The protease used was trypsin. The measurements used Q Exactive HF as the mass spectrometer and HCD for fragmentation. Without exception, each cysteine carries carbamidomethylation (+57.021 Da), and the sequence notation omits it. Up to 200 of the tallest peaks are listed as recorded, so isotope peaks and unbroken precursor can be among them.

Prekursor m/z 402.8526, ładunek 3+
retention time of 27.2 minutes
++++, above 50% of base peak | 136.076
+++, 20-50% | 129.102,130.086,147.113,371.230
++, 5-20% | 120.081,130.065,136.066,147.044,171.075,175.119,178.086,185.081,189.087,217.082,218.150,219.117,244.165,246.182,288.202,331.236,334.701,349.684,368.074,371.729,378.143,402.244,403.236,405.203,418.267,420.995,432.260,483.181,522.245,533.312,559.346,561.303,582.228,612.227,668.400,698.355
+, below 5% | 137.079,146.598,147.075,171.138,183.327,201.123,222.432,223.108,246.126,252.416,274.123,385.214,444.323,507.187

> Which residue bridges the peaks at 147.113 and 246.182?
A difference of 99.069 is observed; it matches valine (V), residue mass 99.068.

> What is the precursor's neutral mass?
That works out to 1205.536 Da: (m/z − 1.00728) × 3.

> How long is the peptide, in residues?
Peptide length = 9 residues.

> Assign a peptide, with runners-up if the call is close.
YSEEHEWVK
Reliability: secure

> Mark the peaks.
immonium Y 136.076 | y1 147.113 | y1-NH3 130.086 | y1-H2O 129.102 | internal SE-CO 189.087 | y5++ 349.684 | y6-H2O++ 405.203 | y8++ 522.245 | internal SE 217.082 | y4 561.303 | y3 432.260 | y2 246.182 | internal EHEW 582.228 | y5 698.355 | internal SEEH 483.181 | immonium Y isotope 137.079 | a2 223.108

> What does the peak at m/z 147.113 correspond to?
The peak at m/z 147.113 belongs to y1, i.e. the last residue (K), charge 1+.

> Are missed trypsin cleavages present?
No.

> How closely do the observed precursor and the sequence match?
The computed m/z is 402.8524; the error is therefore +0.6 ppm.

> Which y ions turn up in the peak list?
y1, y2, y3, y4, y5 and y8.